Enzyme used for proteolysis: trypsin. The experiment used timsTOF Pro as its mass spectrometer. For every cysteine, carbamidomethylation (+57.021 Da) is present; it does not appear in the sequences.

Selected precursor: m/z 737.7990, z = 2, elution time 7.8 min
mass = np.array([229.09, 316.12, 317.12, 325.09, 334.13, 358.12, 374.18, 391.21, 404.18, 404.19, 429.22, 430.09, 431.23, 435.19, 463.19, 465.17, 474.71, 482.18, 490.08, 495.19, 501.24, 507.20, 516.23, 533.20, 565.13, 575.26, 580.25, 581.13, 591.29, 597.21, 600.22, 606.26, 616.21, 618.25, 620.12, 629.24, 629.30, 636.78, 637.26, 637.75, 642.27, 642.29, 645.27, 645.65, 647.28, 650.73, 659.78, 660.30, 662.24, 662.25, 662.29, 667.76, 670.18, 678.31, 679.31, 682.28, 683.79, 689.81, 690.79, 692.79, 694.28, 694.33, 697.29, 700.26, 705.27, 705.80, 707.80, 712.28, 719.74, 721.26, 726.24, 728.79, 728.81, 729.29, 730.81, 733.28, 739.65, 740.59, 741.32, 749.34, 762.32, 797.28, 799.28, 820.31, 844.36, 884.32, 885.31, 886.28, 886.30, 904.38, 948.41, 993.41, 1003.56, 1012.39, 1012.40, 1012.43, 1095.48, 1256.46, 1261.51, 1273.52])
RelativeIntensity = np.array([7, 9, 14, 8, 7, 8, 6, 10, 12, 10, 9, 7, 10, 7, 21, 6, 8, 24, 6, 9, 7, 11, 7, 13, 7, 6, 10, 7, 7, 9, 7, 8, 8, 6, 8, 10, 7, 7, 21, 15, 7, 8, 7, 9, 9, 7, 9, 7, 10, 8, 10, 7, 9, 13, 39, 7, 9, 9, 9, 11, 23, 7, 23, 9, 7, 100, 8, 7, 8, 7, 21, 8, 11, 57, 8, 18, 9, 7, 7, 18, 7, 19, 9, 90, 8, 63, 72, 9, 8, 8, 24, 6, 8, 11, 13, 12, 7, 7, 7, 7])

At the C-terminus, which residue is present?
Arginine, R.

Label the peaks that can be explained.
mz,ion
316.12,b3
435.19,a4
463.19,b4
482.18,y3
580.25,y9^2+
591.29,b5
597.21,y4
637.26,y10^2+
660.30,b6-H2O
678.31,b6
694.28,y11^2+
705.80,precursor-CH4SO^2+
726.24,y5
728.79,precursor-H2O^2+
729.29,precursor-NH3^2+
733.28,y6-CH4SO
749.34,b7
797.28,y6
820.31,y7-CH4SO
884.32,y7
948.41,y8-CH4SO
993.41,b9
1012.43,y8
1095.48,y9-CH4SO
1273.52,y10

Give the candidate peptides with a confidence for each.
SNNFKSAEDCM(ox)R (confidence 0.99)

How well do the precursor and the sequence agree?
The error is -9.6 ppm, given a calculated m/z of 737.8061.

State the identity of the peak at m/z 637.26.
m/z 637.26 = y10^2+; the last 10 residues (NFKSAEDCMR), charge 2+.